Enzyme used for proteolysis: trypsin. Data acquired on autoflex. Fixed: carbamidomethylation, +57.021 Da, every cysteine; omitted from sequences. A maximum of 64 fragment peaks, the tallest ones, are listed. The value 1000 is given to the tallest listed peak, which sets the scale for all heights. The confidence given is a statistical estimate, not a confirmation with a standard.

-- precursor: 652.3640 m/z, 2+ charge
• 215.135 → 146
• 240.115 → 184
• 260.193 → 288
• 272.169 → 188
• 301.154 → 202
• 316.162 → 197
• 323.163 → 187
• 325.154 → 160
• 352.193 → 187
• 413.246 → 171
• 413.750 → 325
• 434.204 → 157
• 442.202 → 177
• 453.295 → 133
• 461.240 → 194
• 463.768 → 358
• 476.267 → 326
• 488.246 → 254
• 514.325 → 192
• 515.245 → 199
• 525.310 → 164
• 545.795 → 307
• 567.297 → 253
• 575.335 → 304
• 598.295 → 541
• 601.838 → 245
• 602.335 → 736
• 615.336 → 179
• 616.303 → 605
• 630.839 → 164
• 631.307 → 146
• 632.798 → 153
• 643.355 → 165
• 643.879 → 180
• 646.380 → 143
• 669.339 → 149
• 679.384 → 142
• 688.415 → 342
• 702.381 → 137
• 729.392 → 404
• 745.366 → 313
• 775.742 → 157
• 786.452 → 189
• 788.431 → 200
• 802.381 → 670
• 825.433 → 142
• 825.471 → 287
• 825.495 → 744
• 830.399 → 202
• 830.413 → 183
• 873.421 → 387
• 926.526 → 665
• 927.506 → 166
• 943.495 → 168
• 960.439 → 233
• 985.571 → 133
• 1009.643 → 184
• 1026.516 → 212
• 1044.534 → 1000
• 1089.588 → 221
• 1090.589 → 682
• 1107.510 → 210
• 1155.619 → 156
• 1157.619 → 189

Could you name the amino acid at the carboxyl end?
Lysine [K].

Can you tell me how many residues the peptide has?
The peptide has 11 residues.

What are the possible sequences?
1. TLYTHIVTDIK (99%)

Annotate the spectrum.
| m/z | ion |
|---|---|
| 215.135 | b(2)+ |
| 260.193 | y(2)+ |
| 352.193 | internal THI |
| 413.246 | y(7)++ |
| 461.240 | b(4)-H2O+ |
| 463.768 | y(8)++ |
| 476.267 | y(4)+ |
| 575.335 | y(5)+ |
| 598.295 | b(5)-H2O+ |
| 601.838 | y(10)++ |
| 616.303 | b(5)+ |
| 643.355 | prec-H2O++ |
| 688.415 | y(6)+ |
| 729.392 | b(6)+ |
| 825.471 | y(7)+ |
| 926.526 | y(8)+ |
| 1026.516 | b(9)-H2O+ |
| 1044.534 | b(9)+ |
| 1089.588 | y(9)+ |
| 1157.619 | b(10)+ |

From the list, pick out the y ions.
y2, y4, y5, y6, y7, y8, y9 and y10.

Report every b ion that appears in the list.
b2, b5, b6, b9 and b10.

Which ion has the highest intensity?
At m/z 1044.534 the ion is b(9)+, which denotes the first 9 residues (TLYTHIVTD), charge 1+.